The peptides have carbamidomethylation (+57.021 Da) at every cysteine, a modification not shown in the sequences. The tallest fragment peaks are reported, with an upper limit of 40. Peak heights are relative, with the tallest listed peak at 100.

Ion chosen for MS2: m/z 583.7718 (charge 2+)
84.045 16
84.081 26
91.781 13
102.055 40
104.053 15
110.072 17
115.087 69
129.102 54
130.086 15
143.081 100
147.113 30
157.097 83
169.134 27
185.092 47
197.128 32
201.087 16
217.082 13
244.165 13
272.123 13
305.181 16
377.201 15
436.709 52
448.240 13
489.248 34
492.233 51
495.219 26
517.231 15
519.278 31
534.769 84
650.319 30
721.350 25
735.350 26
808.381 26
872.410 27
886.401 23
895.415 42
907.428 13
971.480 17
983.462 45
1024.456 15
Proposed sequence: AAESSAMAATEK (99%)
Mods: none; Elemental formula: C46H79N13O20S; Calculated monoisotopic mass: 1165.5285 Da; Mass error: +0.5 ppm; Share of listed intensity explained: 47%; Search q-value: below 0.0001; Protein's organism: Mus musculus
Marked peaks:
84.045	E-H2O immonium
84.081	K-NH3 immonium
102.055	E immonium
104.053	M immonium
115.087	a2
129.102	y1-H2O
130.086	y1-NH3
143.081	b2
147.113	y1
272.123	b3
377.201	y3
448.240	y4
517.231	b6
519.278	y5
650.319	y6
721.350	y7
808.381	y8
895.415	y9
1024.456	y10

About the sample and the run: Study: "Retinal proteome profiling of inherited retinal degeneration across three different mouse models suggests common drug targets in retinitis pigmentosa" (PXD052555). Derived from Mus musculus. Experimental condition: material: retina; genotype: Pde6b rd10 homozygous; health: retinitis pigmentosa model; time: postnatal day 38; setting: dark rearing to postnatal day 28, then cyclic light rearing for 9 days; sex: male. Protein digestion was performed with trypsin. Mass spectrometer: Q Exactive. Fragmentation method: HCD.